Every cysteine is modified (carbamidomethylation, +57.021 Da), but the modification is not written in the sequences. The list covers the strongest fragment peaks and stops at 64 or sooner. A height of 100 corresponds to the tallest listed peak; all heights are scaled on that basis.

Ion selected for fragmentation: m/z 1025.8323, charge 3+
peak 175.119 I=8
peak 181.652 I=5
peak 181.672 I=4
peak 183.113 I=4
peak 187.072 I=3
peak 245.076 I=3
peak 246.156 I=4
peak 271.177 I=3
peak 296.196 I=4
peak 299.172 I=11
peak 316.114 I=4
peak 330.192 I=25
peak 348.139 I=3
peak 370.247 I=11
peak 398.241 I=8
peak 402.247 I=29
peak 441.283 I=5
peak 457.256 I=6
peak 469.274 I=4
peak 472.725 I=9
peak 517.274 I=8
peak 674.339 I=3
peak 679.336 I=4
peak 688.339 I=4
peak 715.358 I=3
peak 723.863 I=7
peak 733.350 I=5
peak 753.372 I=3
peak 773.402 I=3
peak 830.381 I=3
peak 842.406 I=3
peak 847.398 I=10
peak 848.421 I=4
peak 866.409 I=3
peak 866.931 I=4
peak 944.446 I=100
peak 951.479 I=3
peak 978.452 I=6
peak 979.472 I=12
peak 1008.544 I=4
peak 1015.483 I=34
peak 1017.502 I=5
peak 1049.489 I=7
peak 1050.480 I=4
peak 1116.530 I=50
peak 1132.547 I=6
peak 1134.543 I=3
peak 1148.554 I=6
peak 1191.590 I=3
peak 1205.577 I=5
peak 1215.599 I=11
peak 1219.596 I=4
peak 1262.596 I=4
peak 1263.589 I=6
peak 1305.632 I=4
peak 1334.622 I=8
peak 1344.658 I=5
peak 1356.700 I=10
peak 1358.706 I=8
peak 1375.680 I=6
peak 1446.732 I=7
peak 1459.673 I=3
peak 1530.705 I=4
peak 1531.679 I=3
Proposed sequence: AGLGVAMGNAHPDALAVADEVTAPNSEDGVAR
Estimated probability: 0.99
PTMs: none | Monoisotopic mass: 3074.4727 Da | Error: +0.8 ppm | Measured neutral mass: 3074.475 Da
Identified fragments:
175.119  y(1)
246.156  y(2)
402.247  y(4)
517.274  y(5)
733.350  y(7)
847.398  y(8)
944.446  y(9)
472.725  y(9)++
1015.483  y(10)
1116.530  y(11)
1215.599  y(12)
1459.673  y(14)
1530.705  y(15)
299.172  b(4)
398.241  b(5)
469.274  b(6)
979.472  b(11)
1262.596  b(14)
1375.680  b(15)
688.339  b(15)++
1446.732  b(16)
723.863  b(16)++
773.402  b(17)++
753.372  b(9)-H2O
679.336  b(15)-H2O++
271.177  a(4)
370.247  a(5)
441.283  a(6)
951.479  a(11)
187.072  internal-DA
245.076  internal-DE
316.114  internal-ADE
1263.589  b(14) M+1

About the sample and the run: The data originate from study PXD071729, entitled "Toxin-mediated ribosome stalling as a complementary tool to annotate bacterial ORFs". Derived from Mycobacterium tuberculosis H37Rv. Protease: trypsin. Tandem mass spectra were obtained on Orbitrap Eclipse.